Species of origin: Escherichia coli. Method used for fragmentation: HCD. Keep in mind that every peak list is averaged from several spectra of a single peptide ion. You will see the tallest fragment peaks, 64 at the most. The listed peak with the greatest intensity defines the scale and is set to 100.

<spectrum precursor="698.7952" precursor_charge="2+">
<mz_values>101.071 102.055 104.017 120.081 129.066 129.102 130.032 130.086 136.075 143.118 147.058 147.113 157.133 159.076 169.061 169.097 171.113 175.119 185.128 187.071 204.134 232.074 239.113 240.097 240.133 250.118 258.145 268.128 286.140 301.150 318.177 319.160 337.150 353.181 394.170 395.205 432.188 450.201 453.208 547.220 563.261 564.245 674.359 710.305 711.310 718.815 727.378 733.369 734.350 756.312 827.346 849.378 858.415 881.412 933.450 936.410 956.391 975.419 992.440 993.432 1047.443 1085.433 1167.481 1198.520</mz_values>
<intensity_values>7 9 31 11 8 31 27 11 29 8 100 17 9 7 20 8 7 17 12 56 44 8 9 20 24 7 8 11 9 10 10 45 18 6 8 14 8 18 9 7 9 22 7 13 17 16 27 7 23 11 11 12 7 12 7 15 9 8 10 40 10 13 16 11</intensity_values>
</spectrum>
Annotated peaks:
y_1 +K 147.113
y_2 +G 204.134
y_3 +N 318.177
y_5 +NM 563.261
y_7 +GL 733.369
y_10 +GSD 992.440
b_2 +EG 187.071
b_3 +V 286.140
y_1-H2O 129.102
y_1-NH3 130.086
y_3-NH3 301.150
y_4-NH3 432.188
y_10-NH3 975.419
y_11-H2O(2+) 547.220
b_2-H2O 169.061
b_3-H2O 268.128
a_1 102.055
a_2 159.076
a_3 258.145
Sequence: EGVC(ox)GSDGLNMNGK
Assignment confidence: 0.99
Next best: none found
Modified residues: oxidation on C4; Calculated mass: 1395.5759 Da; From protein: Succinate dehydrogenase iron-sulfur subunit (sdhB, P07014); Residues: 57-70; Taxon: Escherichia coli